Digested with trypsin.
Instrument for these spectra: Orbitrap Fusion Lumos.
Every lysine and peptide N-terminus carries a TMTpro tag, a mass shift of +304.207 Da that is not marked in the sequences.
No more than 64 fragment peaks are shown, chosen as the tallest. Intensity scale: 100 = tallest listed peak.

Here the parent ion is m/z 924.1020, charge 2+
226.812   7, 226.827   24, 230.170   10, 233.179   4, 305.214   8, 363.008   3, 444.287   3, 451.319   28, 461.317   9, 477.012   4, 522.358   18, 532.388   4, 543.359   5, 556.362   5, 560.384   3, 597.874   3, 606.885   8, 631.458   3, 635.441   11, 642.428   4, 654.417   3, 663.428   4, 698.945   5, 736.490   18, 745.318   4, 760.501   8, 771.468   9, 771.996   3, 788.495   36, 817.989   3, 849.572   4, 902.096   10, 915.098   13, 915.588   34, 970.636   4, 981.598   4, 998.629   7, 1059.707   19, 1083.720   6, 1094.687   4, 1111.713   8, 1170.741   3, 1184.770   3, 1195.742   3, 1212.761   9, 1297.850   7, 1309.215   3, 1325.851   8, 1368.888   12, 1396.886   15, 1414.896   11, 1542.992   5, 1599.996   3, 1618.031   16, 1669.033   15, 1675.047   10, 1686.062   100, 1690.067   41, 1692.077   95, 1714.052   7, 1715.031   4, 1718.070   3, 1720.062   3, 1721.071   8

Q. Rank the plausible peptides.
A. RVVEPLITLAK 99%

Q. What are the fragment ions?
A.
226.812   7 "unknown", 226.827   24 "unknown", 230.170   10 "unknown", 233.179   4 "unknown", 305.214   8 "whole tag", 363.008   3 "unknown", 444.287   3 "unknown", 451.319   28 "y1", 461.317   9 "b1", 477.012   4 "unknown", 522.358   18 "y2", 532.388   4 "a2", 543.359   5 "b2-NH3", 556.362   5 "b7²⁺", 560.384   3 "b2", 597.874   3 "b8-H2O²⁺", 606.885   8 "b8²⁺", 631.458   3 "a3", 635.441   11 "y3", 642.428   4 "b3-NH3", 654.417   3 "b9-H2O²⁺", 663.428   4 "b9²⁺", 698.945   5 "b10²⁺", 736.490   18 "y4", 745.318   4 "unknown", 760.501   8 "a4", 771.468   9 "b4-NH3", 771.996   3 "unknown", 788.495   36 "b4", 817.989   3 "unknown", 849.572   4 "y5", 902.096   10 "unknown", 915.098   13 "precursor-H2O²⁺", 915.588   34 "precursor-NH3²⁺", 970.636   4 "a6", 981.598   4 "b6-NH3", 998.629   7 "b6", 1059.707   19 "y7", 1083.720   6 "a7", 1094.687   4 "b7-NH3", 1111.713   8 "b7", 1170.741   3 "y8-H2O", 1184.770   3 "a8", 1195.742   3 "b8-NH3", 1212.761   9 "b8", 1297.850   7 "a9", 1309.215   3 "unknown", 1325.851   8 "b9", 1368.888   12 "y10-H2O", 1396.886   15 "b10", 1414.896   11 "unknown", 1542.992   5 "unknown", 1599.996   3 "unknown", 1618.031   16 "unknown", 1669.033   15 "unknown", 1675.047   10 "unknown", 1686.062   100 "unknown", 1690.067   41 "unknown", 1692.077   95 "unknown", 1714.052   7 "unknown", 1715.031   4 "unknown", 1718.070   3 "unknown", 1720.062   3 "unknown", 1721.071   8 "unknown"